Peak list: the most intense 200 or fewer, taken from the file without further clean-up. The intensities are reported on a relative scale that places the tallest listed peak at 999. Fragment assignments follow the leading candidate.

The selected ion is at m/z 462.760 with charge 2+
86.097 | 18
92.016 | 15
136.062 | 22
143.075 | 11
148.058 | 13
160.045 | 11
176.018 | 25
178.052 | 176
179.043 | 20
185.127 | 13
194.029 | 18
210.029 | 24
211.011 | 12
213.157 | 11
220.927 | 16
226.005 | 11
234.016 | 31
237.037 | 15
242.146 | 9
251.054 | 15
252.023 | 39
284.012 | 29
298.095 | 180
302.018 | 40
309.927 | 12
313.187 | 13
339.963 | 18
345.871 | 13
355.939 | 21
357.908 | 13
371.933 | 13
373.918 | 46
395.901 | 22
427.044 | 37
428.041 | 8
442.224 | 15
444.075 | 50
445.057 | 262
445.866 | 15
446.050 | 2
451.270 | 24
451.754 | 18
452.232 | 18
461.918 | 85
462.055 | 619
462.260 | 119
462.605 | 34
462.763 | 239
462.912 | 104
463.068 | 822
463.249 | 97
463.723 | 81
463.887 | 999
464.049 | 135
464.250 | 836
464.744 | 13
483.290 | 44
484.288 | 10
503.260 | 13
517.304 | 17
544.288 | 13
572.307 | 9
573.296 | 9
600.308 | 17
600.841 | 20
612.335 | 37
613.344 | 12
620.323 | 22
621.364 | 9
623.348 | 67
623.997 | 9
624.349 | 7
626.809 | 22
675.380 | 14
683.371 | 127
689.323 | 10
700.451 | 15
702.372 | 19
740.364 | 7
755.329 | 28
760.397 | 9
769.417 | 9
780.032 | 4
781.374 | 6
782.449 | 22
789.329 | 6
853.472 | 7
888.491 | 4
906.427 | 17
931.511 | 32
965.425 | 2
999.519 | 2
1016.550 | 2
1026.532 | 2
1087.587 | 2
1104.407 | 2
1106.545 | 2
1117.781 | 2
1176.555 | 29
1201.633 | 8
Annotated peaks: y5 483.290, y6 +E 612.335, y7 +A 683.371, y8 +V 782.449, y9 +A 853.472, b3 +AAV 242.146, b4 +A 313.187, b5 +E 442.224, b9-H2O 760.397, precursor++ 462.763, y6 isotope 613.344
Interpretation: AAVAEPAPAK [0.90]
Formula: C41H69N11O13 | Calculated mass: 923.5076 Da | Share of listed intensity explained: 8% | Bond coverage: 5 of 9 | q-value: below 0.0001 | Species: Pseudomonas fluorescens

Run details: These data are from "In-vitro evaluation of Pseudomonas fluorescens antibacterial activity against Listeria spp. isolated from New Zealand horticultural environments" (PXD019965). Sample: Pseudomonas fluorescens. Recorded for this sample: material: cells; medium: BHI broth; time: 24 h growth; extract: whole-cell lysate, tryptic digest. Proteolytic enzyme: trypsin. Spectrometer: TripleTOF 6600.